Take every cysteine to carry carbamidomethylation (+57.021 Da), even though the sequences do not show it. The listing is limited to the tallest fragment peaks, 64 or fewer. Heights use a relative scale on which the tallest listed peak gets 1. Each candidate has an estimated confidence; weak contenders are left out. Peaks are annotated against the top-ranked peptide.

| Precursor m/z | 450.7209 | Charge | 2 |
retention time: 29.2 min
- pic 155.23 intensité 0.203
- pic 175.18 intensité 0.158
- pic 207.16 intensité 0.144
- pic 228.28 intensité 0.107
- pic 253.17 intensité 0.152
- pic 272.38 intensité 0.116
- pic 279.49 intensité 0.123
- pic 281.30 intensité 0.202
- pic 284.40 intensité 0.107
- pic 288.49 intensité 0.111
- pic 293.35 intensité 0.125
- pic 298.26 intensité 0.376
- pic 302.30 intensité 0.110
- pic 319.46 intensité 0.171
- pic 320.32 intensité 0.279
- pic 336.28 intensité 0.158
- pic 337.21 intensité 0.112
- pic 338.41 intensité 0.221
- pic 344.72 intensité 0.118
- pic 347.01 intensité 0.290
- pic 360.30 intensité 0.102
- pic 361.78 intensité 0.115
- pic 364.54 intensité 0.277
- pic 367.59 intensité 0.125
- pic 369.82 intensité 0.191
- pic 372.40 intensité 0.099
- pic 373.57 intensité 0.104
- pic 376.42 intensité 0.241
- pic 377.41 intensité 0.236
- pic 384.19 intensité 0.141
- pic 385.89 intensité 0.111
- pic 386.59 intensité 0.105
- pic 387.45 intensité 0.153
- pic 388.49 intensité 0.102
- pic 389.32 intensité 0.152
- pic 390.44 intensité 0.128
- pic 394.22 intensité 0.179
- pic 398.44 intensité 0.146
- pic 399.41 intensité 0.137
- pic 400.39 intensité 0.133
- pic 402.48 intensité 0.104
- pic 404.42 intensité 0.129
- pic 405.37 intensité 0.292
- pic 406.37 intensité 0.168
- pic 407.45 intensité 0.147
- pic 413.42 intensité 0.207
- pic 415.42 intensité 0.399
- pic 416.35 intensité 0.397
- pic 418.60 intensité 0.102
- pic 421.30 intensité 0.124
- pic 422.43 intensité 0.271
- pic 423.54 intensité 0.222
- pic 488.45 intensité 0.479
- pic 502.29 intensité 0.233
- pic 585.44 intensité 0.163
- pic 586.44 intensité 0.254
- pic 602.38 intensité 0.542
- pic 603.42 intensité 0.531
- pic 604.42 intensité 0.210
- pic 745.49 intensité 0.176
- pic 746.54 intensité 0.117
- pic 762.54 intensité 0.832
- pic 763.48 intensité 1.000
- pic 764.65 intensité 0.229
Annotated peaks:
y1 +R	175.18
y4 +SII	488.45
y5 +N(deam)	603.42
y5++	302.30
y6 +C	763.48
b2 +HC	298.26
y5-NH3	586.44
y6-H2O	745.49
y5 iso1	604.42
y6 iso1	764.65
Proposed peptide: HCN(deam)SIIR
P(correct): 98%
Other candidates: none
Modifications: deamidation on N3
Error: -1.2 ppm
Backbone bonds with an ion: 4 of 6
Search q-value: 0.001
Organism: Drosophila melanogaster
Measured neutral mass: 899.427 Da
Residues the ladder does not order: S4-I6

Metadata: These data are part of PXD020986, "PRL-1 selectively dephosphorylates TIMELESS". The sample is from Drosophila melanogaster. The sample: strain: S2; material: cells, immunoprecipitated gel band. Enzymatic digestion was performed using trypsin. The instrument was LTQ Orbitrap Elite, and the fragmentation method was CID. Fragment m/z values are accurate only to about 0.5.